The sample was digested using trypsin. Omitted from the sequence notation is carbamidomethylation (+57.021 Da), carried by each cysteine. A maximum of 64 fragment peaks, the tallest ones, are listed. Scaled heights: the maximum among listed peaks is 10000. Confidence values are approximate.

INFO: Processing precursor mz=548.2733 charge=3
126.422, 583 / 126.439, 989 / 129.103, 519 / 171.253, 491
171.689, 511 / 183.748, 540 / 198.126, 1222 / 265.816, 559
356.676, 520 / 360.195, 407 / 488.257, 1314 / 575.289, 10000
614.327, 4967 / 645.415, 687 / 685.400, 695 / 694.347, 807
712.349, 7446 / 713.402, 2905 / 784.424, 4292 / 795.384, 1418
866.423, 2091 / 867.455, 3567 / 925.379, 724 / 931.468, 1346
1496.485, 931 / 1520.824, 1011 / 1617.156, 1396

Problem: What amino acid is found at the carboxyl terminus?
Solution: Arginine (R)

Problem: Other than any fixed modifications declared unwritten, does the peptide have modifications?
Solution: Yes, it bears oxidation on M9.

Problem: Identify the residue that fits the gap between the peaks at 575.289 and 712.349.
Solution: Observed difference: 137.060. Matching residue: histidine (H). Residue mass: 137.059.

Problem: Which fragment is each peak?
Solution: y3 +QGR 360.195 | y4 +Q 488.257 | y5 +S 575.289 | y6 +H 712.349 | y6^2 356.676 | b6 614.327 | b7 +V 713.402 | b8 +A 784.424 | b9 +M(+15.99) 931.468 | y6-H2O 694.347 | y7-CH4SO 795.384 | y8-CH4SO 866.423 | a7 685.400

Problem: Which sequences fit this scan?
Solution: GREVTAVAM(+15.99)HSQQGR
Probability: 99%

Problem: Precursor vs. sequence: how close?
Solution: -1.5 ppm, based on a calculated m/z of 548.2741.

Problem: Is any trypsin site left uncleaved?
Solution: Cleavage did not occur after R2; the total is 1.

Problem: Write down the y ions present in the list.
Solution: y3, y4, y5 and y6.

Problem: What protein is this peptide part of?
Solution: Transcription initiation factor TFIID subunit 8 (SMACR_07640, A0A8S8ZT80), residues 330 to 344.